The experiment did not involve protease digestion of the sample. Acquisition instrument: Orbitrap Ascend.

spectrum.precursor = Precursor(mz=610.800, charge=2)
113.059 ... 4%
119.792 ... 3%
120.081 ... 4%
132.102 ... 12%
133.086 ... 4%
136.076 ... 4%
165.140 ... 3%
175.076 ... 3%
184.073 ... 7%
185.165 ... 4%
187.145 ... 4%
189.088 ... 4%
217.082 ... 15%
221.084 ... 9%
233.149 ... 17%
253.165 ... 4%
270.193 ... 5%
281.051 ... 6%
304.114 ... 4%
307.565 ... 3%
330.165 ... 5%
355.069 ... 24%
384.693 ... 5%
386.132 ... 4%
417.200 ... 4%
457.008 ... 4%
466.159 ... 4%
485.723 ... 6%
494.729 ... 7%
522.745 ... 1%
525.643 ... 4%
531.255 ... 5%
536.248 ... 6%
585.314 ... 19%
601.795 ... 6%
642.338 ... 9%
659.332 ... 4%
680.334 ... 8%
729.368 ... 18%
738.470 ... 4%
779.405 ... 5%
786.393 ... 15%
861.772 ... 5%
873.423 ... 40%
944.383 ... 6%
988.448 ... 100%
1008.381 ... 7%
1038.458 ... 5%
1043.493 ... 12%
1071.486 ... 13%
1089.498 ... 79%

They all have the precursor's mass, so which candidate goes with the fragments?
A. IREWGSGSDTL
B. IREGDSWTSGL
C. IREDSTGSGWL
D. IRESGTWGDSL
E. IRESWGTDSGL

(A)

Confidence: 99%
Fragment annotation: 132.102 -> y1 +L; 233.149 -> y2 +T; 270.193 -> b2 +IR; 585.314 -> b4 +EW; 642.338 -> b5 +G; 729.368 -> b6 +S; 786.393 -> b7 +G; 873.423 -> b8 +S; 988.448 -> b9 +D; 494.729 -> b9^2+; 1089.498 -> b10 +T; 330.165 -> y3-H2O; 417.200 -> y4-H2O; 253.165 -> b2-NH3; 384.693 -> b7-H2O^2+; 485.723 -> b9-H2O^2+; 1071.486 -> b10-H2O; 536.248 -> b10-H2O^2+; 601.795 -> precursor-H2O^2+; 189.088 -> int(DT-CO); 217.082 -> int(DT); 304.114 -> int(SDT)